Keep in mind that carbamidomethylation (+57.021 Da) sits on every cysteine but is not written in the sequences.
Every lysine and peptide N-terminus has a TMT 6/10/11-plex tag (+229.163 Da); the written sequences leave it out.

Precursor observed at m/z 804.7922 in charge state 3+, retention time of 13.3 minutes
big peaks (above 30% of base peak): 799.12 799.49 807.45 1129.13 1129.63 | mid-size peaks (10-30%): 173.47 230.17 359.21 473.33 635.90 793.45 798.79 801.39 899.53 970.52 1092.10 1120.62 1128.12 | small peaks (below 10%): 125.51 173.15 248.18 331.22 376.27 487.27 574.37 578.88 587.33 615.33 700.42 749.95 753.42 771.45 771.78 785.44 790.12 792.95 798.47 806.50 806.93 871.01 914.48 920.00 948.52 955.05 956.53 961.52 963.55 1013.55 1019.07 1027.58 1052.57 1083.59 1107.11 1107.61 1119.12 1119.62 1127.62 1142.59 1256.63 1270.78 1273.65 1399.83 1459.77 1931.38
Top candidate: EQQGEIVENKPQTPK
Estimated confidence: secure
Modifications: only the fixed ones; Chemical formula: C97[13C]12H181N24[15N]3O33; Mass error: -3.4 ppm; Backbone bonds with an ion: 13 of 14; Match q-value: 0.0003; Observed mass: 2411.355 Da; Residues whose order the peaks leave open: P11-Q12
Marked peaks:
* 807.45 = b10++
* 799.49 = y5
* 799.12 = precursor-NH3+++
* 473.33 = y2
* 230.17 = cleaved tag
* 798.79 = precursor-H2O+++
* 801.39 = b5
* 635.90 = y7++
* 970.52 = b13++
* 359.21 = b1
* 899.53 = y12++
* 914.48 = b6
* 920.00 = b12++
* 1013.55 = b7
* 1142.59 = b8
* 1027.58 = y14++
* 487.27 = b2
* 574.37 = y3
* 963.55 = y13++
* 700.42 = y8++
* 1256.63 = b9
* 806.50 = y10++
* 615.33 = b3
* 749.95 = y9++
* 578.88 = y6++
* 331.22 = a1
* 376.27 = y1
* 961.52 = b13-H2O++
* 955.05 = y13-NH3++
* 871.01 = y11++
* 587.33 = a3
* 1270.78 = y7
* 1399.83 = y8

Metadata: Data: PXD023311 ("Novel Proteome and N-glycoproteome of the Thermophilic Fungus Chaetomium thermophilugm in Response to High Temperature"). The sample was sourced from Thermochaetoides thermophila. Sample conditions: strain: CGMCC 3.17990; material: mycelium; medium: CCM medium; time: 3 days growth; temperature: 30, 50 and 55 °C mixed in one TMT set; fraction: 11. Digest: trypsin. Mass spectrometer: Q Exactive Plus. Fragmentation method: HCD.